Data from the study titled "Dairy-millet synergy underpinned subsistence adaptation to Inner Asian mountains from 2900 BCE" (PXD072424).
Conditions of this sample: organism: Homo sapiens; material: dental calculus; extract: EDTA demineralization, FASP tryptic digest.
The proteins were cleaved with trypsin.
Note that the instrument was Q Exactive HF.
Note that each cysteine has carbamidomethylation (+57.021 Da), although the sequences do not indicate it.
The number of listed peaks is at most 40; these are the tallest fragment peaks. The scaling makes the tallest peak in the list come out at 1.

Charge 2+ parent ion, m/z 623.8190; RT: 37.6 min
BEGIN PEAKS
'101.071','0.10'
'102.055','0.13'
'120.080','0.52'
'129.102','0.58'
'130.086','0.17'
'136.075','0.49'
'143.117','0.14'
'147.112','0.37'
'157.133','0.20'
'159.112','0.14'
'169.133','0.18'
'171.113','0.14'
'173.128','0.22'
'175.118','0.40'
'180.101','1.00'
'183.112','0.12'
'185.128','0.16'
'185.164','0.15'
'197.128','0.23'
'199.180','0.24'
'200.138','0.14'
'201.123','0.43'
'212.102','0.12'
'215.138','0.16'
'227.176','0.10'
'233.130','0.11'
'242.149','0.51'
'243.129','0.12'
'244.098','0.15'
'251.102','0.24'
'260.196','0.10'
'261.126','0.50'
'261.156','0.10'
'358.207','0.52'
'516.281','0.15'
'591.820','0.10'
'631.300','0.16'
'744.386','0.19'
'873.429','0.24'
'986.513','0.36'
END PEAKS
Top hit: LM(+15.99)IELDGTPNK
Assignment confidence: firm, 99%
PTMs: oxidation on M2
Formula: C53H91N13O19S
Theoretical neutral mass: 1245.6275 Da
Precursor mass error: -3.2 ppm
Marked peaks: imm(E) (102.06), y1-H2O (129.10), y1-NH3 (130.09), y1 (147.11), b2-CH4SO (197.13), a2 (233.13), b2 (261.13), y2 (261.16), y3 (358.21), y5 (516.28), precursor-CH4SO²⁺ (591.82), y6 (631.30), y7 (744.39), y8 (873.43), y9 (986.51)